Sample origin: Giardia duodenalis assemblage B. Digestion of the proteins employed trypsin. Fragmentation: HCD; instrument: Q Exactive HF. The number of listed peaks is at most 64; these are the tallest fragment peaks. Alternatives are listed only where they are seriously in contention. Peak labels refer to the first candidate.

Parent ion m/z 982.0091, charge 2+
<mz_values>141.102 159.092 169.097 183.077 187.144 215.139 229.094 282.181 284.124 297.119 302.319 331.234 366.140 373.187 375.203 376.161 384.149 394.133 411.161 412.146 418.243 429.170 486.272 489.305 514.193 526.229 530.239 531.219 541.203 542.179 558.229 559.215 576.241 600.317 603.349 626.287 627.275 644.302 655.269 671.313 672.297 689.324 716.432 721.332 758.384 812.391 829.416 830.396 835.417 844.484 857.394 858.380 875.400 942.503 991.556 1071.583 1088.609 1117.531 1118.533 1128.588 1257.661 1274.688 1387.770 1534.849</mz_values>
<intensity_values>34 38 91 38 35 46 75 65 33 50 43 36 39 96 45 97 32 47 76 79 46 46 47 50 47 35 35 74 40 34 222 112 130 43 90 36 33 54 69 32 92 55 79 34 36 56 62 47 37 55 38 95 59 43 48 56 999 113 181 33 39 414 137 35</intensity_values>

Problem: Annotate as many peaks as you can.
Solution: 331.23: y3 +ALK, 489.31: y5 +SA, 603.35: y6 +N, 716.43: y7 +L, 844.48: y8 +Q, 991.56: y9 +F, 1088.61: y10 +P, 1274.69: y11 +W, 1387.77: y12 +L, 1534.85: y13 +F, 429.17: b4, 576.24: b5 +F, 689.32: b6 +L, 875.40: b7 +W, 1071.58: y10-NH3, 1257.66: y11-NH3, 183.08: b2-H2O, 297.12: b3-H2O, 411.16: b4-H2O, 412.15: b4-NH3, 558.23: b5-H2O, 559.22: b5-NH3, 671.31: b6-H2O, 672.30: b6-NH3, 857.39: b7-H2O, 858.38: b7-NH3, 229.09: int(NN), 373.19: int(PFQ), 375.20: int(NFL), 376.16: int(NNF), 486.27: int(PFQL), 600.32: int(PFQLN), 159.09: imm(W)

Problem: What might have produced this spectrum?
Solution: {"EANNFLWPFQLNSAALK": "high"}

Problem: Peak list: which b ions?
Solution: b4, b5, b6 and b7.

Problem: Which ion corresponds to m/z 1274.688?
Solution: The annotation at m/z 1274.688 is y11, which stands for the last 11 residues (WPFQLNSAALK), charge 1+.

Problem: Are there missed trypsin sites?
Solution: Zero.